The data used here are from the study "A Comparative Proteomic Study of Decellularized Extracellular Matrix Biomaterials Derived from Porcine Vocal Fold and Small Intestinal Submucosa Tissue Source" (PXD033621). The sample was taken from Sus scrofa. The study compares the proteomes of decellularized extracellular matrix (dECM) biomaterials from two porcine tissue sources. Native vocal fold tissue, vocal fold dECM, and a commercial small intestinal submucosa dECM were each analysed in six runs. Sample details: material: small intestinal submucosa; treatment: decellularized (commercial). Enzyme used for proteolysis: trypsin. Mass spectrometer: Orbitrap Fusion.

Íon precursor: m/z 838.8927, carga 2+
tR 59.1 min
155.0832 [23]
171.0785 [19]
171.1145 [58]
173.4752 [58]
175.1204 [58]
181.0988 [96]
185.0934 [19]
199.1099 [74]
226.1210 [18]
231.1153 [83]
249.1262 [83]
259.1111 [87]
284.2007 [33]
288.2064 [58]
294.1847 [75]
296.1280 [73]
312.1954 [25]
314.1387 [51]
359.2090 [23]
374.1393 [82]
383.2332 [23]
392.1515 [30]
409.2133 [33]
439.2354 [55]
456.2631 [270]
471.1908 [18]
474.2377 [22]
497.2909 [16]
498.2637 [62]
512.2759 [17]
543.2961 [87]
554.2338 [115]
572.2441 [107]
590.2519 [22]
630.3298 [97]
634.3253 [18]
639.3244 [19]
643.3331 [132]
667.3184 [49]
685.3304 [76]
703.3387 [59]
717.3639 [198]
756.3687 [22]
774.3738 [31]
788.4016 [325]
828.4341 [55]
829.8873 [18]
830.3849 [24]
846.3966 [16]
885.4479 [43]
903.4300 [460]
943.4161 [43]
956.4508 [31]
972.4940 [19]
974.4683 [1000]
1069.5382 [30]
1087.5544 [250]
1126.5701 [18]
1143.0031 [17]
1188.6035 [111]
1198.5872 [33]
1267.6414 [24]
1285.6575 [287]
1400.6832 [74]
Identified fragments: y1 at 175.1204, y3 at 359.2090, y4 at 456.2631, y5 at 543.2961, y6 at 630.3298, y7 at 717.3639, y8 at 788.4016, y9 at 903.4300, y10 at 974.4683, y11 at 1087.5544, y12 at 1188.6035, y13 at 1285.6575, y13²⁺ at 643.3331, y14 at 1400.6832, b3 at 392.1515, b5 at 590.2519, b6 at 703.3387, b7 at 774.3738, y4-NH3 at 439.2354, y10-H2O at 956.4508, y11-H2O at 1069.5382, y13-H2O at 1267.6414, y13-H2O²⁺ at 634.3253, b2-H2O at 259.1111, b3-H2O at 374.1393, b4-H2O at 471.1908, b5-H2O at 572.2441, b6-H2O at 685.3304, b7-H2O at 756.3687, a2 at 249.1262, precursor-NH3²⁺ at 830.3849, internal-PT-CO at 171.1145, internal-PT-H2O at 181.0988, internal-SP at 185.0934, internal-PT at 199.1099, internal-PTI-H2O at 294.1847, internal-DPT-H2O at 296.1280, internal-PTI at 312.1954, internal-DPT at 314.1387, internal-PTIA at 383.2332, internal-PTIAD at 498.2637
Leading candidate: EFDPTIADASSSPPSR
Confidence: 0.99
PTMs: none; Elemental formula: C71H109N19O28; Monoisotopic mass: 1675.7689 Da; Precursor error: +1.1 ppm; Residues the ladder does not order: E1-F2, P14-S15